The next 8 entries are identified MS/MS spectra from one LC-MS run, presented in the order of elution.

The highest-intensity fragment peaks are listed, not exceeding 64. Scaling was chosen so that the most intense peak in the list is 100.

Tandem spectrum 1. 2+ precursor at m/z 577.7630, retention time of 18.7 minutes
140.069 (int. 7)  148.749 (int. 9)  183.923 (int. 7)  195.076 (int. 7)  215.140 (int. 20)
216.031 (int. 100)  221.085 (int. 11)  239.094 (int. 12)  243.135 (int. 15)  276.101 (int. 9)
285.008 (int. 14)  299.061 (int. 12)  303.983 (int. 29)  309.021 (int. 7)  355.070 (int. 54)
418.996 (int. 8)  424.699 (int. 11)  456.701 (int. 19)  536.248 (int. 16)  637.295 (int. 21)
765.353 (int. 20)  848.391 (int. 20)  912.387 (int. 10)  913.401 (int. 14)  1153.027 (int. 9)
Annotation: 536.248 = y(4), 637.295 = y(5) +T, 765.353 = y(6) +Q, 912.387 = y(7) +M[+15.9949], 456.701 = y(7)(2+), 243.135 = b(2) +IE, 848.391 = y(7)-CH4SO, 424.699 = y(7)-CH4SO(2+), 215.140 = a(2)
Interpretation: IEM[+15.9949]QTDM[+15.9949]VR (prob. 0.99)
Elemental formula: C45H79N13O18S2
Bonds covered: 4 of 8

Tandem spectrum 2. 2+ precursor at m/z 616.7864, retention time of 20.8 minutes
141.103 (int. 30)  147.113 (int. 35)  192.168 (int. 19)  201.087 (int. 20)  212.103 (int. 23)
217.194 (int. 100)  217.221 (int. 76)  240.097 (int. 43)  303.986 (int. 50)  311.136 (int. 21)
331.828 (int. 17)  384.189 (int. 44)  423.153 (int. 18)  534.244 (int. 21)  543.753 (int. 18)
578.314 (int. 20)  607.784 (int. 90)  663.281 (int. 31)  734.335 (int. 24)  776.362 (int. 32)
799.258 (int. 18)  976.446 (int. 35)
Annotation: 147.113 = y(1) +K, 534.244 = y(4) +EEE, 663.281 = y(5) +E, 776.362 = y(6) +L, 976.446 = y(8) +AE, 543.753 = y(9)-H2O(2+), 240.097 = b(2)-NH3, 311.136 = b(3)-NH3, 607.784 = p-H2O(2+), 201.087 = AE internal
Interpretation: QQAELEEEEK (prob. 0.99)
Elemental formula: C50H81N13O23
Bonds covered: 5 of 9

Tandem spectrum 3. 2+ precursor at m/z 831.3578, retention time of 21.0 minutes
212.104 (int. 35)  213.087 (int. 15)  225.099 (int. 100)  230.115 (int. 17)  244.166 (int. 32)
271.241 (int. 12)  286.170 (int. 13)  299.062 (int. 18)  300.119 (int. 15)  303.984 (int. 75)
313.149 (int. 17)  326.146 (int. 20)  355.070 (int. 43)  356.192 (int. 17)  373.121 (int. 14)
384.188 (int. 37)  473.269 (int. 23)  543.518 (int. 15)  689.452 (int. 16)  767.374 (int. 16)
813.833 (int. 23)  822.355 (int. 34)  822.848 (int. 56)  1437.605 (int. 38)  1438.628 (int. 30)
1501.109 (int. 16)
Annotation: 244.166 = y(2) +PK, 473.269 = y(4) +QT, 1437.605 = y(13), 225.099 = b(2) +SH, 326.146 = b(3) +T, 822.355 = p-H2O(2+), 822.848 = p-NH3(2+), 212.104 = QT-H2O internal, 230.115 = QT internal
Interpretation: SHTDNMDSSVDQTPK (prob. 0.90)
Elemental formula: C65H104N20O29S
Bonds covered: 4 of 14

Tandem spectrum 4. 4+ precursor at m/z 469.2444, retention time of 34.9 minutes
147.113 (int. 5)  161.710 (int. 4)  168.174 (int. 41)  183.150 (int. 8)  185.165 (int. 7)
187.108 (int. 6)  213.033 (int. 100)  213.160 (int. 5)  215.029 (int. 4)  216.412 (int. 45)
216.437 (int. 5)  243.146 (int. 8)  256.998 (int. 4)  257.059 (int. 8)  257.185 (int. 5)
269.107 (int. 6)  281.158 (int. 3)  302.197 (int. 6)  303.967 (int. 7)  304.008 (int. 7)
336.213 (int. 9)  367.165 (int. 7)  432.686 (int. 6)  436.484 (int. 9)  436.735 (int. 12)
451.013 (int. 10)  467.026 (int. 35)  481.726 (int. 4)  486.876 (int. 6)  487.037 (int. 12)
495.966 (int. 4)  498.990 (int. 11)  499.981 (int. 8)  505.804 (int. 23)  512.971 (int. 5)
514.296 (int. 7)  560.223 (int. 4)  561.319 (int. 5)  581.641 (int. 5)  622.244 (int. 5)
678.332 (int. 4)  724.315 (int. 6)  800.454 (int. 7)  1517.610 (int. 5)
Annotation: 147.113 = y(1) +K, 336.213 = y(6)(2+), 800.454 = y(7) +E, 505.804 = y(9)(2+) +PI, 581.641 = y(15)(3+), 436.484 = y(15)(4+), 269.107 = b(2) +MH, 622.244 = b(5) +ESH, 432.686 = b(7)(2+) +LE, 561.319 = y(10)-H2O(2+), 436.735 = y(15)(4+)+i
Interpretation: MHESHLEPIEARPLSK (prob. 0.90)
Elemental formula: C81H132N24O25S
Bonds covered: 7 of 15

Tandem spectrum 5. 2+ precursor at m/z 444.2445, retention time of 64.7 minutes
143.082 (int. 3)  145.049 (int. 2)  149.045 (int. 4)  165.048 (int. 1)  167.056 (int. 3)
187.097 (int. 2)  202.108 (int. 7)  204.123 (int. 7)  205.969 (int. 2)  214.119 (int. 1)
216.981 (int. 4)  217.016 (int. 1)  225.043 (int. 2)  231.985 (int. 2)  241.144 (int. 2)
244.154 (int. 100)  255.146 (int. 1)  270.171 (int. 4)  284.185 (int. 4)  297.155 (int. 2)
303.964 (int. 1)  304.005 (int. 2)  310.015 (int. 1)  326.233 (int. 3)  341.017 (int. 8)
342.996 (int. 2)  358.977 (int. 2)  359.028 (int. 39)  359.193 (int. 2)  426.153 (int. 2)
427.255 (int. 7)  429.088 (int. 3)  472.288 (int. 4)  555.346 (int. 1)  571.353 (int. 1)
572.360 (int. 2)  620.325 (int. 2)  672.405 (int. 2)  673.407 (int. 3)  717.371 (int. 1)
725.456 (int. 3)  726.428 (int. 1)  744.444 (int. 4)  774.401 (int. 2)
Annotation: 620.325 = y(5), 717.371 = y(6) +P, 359.193 = y(6)(2+), 774.401 = y(7) +G
Interpretation: LGPMGVWK (prob. 0.90)
Elemental formula: C42H66N10O9S
Bonds covered: 3 of 7

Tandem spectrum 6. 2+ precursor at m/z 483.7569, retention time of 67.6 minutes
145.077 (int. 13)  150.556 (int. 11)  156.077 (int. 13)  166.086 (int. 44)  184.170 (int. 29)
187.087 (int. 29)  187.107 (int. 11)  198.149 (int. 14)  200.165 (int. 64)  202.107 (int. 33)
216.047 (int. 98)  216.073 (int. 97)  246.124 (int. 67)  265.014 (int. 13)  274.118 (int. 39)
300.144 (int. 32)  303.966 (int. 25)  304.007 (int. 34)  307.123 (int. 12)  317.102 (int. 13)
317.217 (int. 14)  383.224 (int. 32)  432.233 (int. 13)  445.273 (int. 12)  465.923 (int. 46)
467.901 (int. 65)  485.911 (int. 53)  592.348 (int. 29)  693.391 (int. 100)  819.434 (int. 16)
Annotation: 317.217 = y(3) +GLK, 445.273 = y(4) +Q, 592.348 = y(5) +F, 693.391 = y(6) +T, 274.118 = b(2) +SW, 246.124 = a(2)
Interpretation: SWTFQGLK (prob. 0.98)
Elemental formula: C46H67N11O12
Bonds covered: 4 of 7

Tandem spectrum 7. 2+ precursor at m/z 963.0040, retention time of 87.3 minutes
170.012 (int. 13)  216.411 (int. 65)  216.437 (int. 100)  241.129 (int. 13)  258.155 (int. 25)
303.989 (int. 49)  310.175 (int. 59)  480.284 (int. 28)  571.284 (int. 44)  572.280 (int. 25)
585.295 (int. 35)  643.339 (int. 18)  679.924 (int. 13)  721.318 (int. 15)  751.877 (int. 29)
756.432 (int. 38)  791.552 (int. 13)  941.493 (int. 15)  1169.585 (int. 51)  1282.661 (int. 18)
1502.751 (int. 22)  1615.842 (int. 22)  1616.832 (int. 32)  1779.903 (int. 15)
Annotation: 310.175 = y(2) +YK, 480.284 = y(4) +GL, 643.339 = y(5) +Y, 756.432 = y(6) +L, 258.155 = b(2) +TR, 571.284 = b(5) +PTD, 1169.585 = b(10), 585.295 = b(10)(2+), 1282.661 = b(11) +L, 1502.751 = b(13) +YG, 751.877 = b(13)(2+), 1615.842 = b(14) +L, 241.129 = b(2)-NH3, 1616.832 = b(14)+i
Interpretation: TRPTDQELLDLYGLYK (prob. 0.90)
Elemental formula: C87H137N21O28
Bonds covered: 7 of 15

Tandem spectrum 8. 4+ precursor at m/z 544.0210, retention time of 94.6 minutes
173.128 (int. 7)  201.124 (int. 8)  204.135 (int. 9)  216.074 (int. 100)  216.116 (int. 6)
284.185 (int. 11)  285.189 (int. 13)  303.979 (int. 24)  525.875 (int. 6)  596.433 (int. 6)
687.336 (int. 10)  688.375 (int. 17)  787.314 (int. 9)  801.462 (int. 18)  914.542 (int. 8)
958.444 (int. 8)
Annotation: 204.135 = y(2) +GK, 688.375 = y(6), 801.462 = y(7) +I, 914.542 = y(8) +I, 958.444 = y(16)(2+), 687.336 = y(18)(3+) +SG, 201.124 = b(2) +IS, 173.128 = a(2)
Interpretation: ISGWTHAM[+15.9949]PDM[+15.9949]IISHLFGK (prob. 0.90)
Elemental formula: C98H149N25O27S2
Bonds covered: 7 of 18

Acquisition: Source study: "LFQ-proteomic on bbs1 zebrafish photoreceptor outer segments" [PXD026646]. Sample source (organism): Danio rerio. Study of the role of Bbs1/BBSome in zebrafish photoreceptor outer segment protein composition. Outer segments were mechanically isolated and sucrose-gradient enriched from adult (5 month) zygotic bbs1 mutants and wild-type sibling controls (4 pooled samples each) and analysed by label-free quantitative proteomics. Recorded for this sample: material: photoreceptor outer segments (retina); genotype: wild type sibling; time: adult, 5 months; extract: sucrose gradient enriched outer segments. The digest was prepared with trypsin. The measurements used Q Exactive HF as the mass spectrometer and HCD for fragmentation.